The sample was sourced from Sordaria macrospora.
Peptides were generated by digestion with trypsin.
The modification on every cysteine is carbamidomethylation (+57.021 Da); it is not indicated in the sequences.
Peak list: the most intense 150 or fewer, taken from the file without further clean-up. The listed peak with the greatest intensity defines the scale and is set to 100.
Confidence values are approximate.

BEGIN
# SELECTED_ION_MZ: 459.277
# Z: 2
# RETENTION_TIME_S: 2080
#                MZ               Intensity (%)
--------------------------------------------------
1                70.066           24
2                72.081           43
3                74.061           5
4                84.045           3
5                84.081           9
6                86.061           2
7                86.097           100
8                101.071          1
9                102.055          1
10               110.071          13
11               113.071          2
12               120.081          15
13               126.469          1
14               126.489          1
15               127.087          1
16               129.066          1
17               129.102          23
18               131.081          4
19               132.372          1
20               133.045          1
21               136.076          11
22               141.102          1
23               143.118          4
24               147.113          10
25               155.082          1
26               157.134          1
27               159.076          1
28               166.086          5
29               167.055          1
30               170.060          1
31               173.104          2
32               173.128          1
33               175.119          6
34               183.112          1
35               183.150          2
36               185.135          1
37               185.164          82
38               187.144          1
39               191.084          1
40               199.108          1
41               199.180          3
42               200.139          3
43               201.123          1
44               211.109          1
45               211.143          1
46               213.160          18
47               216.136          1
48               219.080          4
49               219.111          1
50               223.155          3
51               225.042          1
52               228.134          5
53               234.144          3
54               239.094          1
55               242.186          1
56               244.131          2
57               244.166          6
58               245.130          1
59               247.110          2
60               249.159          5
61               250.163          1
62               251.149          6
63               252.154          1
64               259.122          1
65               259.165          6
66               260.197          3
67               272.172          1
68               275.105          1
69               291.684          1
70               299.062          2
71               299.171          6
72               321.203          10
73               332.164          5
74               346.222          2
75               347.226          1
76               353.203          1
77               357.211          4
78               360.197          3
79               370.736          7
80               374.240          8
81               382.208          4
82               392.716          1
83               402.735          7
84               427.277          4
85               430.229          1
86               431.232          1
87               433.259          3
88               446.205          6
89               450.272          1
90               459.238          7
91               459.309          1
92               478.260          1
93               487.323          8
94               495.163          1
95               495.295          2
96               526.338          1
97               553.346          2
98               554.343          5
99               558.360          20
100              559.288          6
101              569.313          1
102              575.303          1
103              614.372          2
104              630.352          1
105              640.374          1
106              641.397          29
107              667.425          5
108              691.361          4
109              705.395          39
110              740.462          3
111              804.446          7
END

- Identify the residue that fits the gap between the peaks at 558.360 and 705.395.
  Observed 147.035, residue mass 147.035, matched to methionine (M) with oxidation.

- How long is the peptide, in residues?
  A total of 8 residues.

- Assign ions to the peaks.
  72.081: V immonium; 84.081: K-17 immonium; 86.097: L/I immonium; 129.102: y1-18; 147.113: y1; 185.164: a2; 191.084: internal-M(ox)A-28; 200.139: internal-LN-28; 213.160: b2; 219.080: internal-M(ox)A; 228.134: internal-LN; 242.186: y2-18; 244.166: y4^2; 247.110: internal-VM(ox); 260.197: y2; 299.171: internal-ALN; 321.203: y6-64^2; 332.164: internal-M(ox)AL; 353.203: y6^2; 357.211: y3-17; 360.197: b3; 370.736: y7-64^2; 374.240: y3; 402.735: y7^2; 427.277: p-64^2; 431.232: internal-VM(ox)AL; 446.205: internal-M(ox)ALN; 450.272: p-18^2; 487.323: y4; 558.360: y5; 641.397: y6-64; 705.395: y6; 740.462: y7-64

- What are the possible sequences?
  1. LVM(ox)ALNIK (0.99)

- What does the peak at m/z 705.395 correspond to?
  The ion y6 accounts for m/z 705.395: the last 6 residues (MALNIK), charge 1+.